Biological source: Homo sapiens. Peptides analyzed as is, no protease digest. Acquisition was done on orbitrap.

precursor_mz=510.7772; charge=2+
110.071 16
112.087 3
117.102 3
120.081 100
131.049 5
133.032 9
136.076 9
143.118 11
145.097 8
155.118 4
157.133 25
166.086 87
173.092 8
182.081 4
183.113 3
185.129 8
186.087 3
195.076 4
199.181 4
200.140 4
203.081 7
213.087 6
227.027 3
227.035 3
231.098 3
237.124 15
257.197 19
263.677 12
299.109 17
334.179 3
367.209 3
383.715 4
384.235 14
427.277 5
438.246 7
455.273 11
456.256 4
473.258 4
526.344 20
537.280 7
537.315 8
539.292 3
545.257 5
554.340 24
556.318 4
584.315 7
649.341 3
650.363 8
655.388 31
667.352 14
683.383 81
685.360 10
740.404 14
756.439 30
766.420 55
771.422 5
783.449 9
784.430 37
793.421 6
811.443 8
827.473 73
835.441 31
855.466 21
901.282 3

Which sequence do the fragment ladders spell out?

Charge 2+ and m/z 510.7772 put the neutral mass of the precursor at 1019.540 Da.

From a start of water plus a proton (19.018), the y ions read from the C-terminal end:
y1 166.086: +147.068 = F
y2 237.124: +71.038 = A
y 793.421: +556.297 = residues left unassigned
From the last y ion up to MH+: 227.13 = possibly A + R, or L/I + N, or Q + V (order not shown)

b ladder from the N-terminus, baseline proton = 1.007:
b 384.235: +383.228 = residues left unassigned
b 455.273: +71.038 = A
b 554.340: +99.067 = V
b 683.383: +129.043 = E
b 784.430: +101.047 = T
b 855.466: +71.036 = A
From the final b ion to the whole peptide (MH+ minus water): 147.07 = F

The complement of y 793.421 lies 156.10 from b 384.235: R

Together the steps give [227.13]RAVETAF, with each open stretch written as its mass.

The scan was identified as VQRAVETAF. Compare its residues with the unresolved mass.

227.13 Da is VQ, whose residues add up to 227.127.
Peptide mass: 1019.540 Da (calculated).

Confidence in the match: high, 99%
Annotated peaks: R-NH3 immonium = 112.09, F immonium = 120.08, int TA-CO = 145.10, y1 = 166.09, int TA = 173.09, a2 = 200.14, int ET-H2O = 213.09, int ET = 231.10, y2 = 237.12, b3-NH3 = 367.21, b7-H2O++ = 383.72, b3 = 384.24, a4 = 427.28, b4-NH3 = 438.25, b4 = 455.27, int RAVE = 456.26, a5 = 526.34, b5-NH3 = 537.32, b5 = 554.34, a6 = 655.39, b6 = 683.38, a7 = 756.44, b7-H2O = 766.42, b7 = 784.43, y7 = 793.42, a8 = 827.47, b8 = 855.47